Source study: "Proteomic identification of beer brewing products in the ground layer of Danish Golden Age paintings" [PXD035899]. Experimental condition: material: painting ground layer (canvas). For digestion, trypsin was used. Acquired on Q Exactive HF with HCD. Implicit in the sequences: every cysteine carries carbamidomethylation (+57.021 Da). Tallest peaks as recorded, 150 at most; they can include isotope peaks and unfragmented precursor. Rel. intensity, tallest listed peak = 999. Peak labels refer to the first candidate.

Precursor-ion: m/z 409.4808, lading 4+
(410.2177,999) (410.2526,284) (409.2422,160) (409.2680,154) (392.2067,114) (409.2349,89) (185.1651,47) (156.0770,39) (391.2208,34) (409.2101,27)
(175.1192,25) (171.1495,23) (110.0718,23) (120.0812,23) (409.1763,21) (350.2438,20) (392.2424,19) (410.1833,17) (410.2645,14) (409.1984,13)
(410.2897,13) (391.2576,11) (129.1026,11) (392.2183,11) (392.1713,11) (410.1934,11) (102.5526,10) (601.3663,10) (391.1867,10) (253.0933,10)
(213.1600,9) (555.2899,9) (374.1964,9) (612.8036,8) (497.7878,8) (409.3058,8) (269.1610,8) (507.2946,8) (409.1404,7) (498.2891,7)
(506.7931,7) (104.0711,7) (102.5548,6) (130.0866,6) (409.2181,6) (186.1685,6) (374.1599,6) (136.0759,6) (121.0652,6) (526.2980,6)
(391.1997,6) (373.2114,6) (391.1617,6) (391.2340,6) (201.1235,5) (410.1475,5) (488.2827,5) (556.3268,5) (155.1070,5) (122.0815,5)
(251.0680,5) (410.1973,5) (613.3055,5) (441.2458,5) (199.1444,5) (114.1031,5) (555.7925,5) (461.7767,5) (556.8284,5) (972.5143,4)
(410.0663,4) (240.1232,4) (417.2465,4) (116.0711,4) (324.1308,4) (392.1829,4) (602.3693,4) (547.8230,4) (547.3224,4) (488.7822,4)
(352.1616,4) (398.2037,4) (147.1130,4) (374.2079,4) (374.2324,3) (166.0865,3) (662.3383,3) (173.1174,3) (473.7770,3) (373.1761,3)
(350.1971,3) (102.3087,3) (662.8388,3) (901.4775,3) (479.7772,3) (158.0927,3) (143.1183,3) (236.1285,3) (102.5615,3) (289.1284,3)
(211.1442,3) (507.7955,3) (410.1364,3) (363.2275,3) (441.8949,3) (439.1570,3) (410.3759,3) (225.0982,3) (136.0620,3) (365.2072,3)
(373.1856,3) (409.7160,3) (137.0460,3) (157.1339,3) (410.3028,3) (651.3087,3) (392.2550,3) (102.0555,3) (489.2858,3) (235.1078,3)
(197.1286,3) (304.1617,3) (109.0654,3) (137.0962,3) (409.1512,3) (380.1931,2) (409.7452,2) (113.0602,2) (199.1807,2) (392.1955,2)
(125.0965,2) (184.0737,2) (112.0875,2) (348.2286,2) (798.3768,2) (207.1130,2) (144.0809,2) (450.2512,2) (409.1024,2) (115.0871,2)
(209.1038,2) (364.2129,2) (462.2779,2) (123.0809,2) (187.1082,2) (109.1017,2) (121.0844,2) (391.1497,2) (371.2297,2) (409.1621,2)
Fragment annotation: 156.0770 (y1), 269.1610 (y2), 398.2037 (y3), 526.2980 (y4), 901.4775 (y7), 972.5143 (y8), 555.2899 (y9(2+)), 612.8036 (y10(2+)), 662.3383 (y11(2+)), 441.8949 (y11(3+)), 199.1444 (b2), 380.1931 (y3-18), 171.1495 (a2), 324.1308 (internal DHA), 352.1616 (internal VDH), 371.2297 (internal LKE), 439.1570 (internal DHAD), 102.0555 (E immonium), 110.0718 (H immonium), 120.0812 (F immonium), 121.0844 (F immonium M+1), 555.7925 (y9(2+) M+1), 613.3055 (y10(2+) M+1), 662.8388 (y11(2+) M+1)
Call: VVLVDHADFLKELH (99%)
Mods: none
Molecular formula: C76H119N19O21
Calculated mass: 1633.8828 Da
Intensity explained: 7%
Cleavages seen: 10 of 13
Measured neutral mass: 1633.894 Da